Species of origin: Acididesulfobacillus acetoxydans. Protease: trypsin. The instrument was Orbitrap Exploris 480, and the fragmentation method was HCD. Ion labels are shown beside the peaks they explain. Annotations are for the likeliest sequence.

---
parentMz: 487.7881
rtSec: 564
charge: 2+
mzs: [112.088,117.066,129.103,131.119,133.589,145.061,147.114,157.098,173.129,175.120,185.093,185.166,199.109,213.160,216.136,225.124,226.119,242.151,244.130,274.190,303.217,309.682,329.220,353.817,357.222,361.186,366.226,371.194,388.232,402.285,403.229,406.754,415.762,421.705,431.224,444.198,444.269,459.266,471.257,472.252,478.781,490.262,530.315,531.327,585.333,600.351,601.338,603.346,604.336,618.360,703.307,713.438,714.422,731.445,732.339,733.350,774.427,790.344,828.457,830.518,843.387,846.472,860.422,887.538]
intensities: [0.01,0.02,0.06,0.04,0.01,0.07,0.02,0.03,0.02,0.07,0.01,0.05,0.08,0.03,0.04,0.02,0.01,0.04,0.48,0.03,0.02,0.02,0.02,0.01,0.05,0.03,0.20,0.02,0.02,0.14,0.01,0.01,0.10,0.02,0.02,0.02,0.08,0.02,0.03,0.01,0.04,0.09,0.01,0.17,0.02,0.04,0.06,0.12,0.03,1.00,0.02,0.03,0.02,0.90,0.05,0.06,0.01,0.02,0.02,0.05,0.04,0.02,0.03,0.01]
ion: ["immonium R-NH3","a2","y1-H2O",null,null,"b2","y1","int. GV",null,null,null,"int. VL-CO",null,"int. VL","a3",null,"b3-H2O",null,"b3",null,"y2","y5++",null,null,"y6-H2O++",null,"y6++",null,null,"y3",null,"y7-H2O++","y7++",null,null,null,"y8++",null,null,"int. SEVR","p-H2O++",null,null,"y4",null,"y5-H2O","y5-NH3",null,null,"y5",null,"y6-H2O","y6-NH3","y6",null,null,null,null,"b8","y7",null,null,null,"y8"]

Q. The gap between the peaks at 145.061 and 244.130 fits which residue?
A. The spacing comes out at 99.069. That corresponds to valine (V), residue mass 99.068.

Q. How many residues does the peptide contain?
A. Its length is 9 residues.

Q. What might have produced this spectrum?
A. SGVLSEVRK
Probability: 99%

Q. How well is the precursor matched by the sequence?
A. The error is +6.2 ppm, given a calculated m/z of 487.7851.